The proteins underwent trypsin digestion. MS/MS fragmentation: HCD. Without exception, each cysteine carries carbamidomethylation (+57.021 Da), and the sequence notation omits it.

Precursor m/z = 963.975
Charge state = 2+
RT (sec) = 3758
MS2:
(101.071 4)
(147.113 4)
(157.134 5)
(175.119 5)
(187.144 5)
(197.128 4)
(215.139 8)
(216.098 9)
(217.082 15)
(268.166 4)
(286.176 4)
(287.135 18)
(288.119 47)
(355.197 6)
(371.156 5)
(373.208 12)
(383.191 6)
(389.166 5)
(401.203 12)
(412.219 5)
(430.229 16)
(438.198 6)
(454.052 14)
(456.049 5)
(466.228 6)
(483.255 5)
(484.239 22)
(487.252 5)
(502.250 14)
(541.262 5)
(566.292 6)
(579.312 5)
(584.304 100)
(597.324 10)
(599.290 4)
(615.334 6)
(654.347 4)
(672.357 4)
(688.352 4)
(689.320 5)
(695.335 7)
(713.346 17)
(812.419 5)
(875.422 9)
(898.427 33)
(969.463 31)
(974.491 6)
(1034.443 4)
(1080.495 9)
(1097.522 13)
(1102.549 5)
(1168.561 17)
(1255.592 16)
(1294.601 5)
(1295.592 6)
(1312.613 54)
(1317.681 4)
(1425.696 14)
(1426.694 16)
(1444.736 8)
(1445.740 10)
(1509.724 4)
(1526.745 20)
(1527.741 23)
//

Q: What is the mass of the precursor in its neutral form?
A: The value is 1925.935 Da, the product of (m/z − 1.00728) and 2.

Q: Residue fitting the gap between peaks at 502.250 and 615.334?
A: The residue matching the gap of 113.084 is leucine or isoleucine (L/I), residue mass 113.084.

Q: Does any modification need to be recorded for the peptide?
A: Yes. On the peptide: deamidation on N2.

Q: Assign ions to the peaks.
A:
- 147.113: y1 +K
- 430.229: y4 +PGE
- 487.252: y5 +G
- 584.304: y6 +P
- 713.346: y7 +E
- 898.427: y9 +GQ
- 969.463: y10 +A
- 1097.522: y11 +Q
- 1168.561: y12 +A
- 1255.592: y13 +S
- 1312.613: y14 +G
- 1425.696: y15 +L
- 1526.745: y16 +T
- 217.082: b2 +TN[Deamidated]
- 288.119: b3 +A
- 401.203: b4 +I
- 502.250: b5 +T
- 615.334: b6 +L
- 672.357: b7 +G
- 412.219: y4-H2O
- 566.292: y6-H2O
- 695.335: y7-H2O
- 1080.495: y11-NH3
- 1294.601: y14-H2O
- 1295.592: y14-NH3
- 1509.724: y16-NH3
- 383.191: b4-H2O
- 484.239: b5-H2O
- 597.324: b6-H2O
- 654.347: b7-H2O
- 812.419: b9-H2O
- 373.208: a4
- 187.144: int(IT-CO)
- 197.128: int(IT-H2O)
- 215.139: int(IT)
- 216.098: int(GSA)
- 268.166: int(AIT-H2O)
- 286.176: int(AIT)
- 287.135: int(SAQ)
- 438.198: int(PGPGE)
- 101.071: Imm-Q
- 1426.694: y15 13C
- 1527.741: y16 13C

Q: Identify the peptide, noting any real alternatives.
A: TN[Deamidated]AITLGSAQAGQEPGPGEK - 0.99

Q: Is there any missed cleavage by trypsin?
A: Zero missed sites.

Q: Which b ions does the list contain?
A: b2, b3, b4, b5, b6 and b7.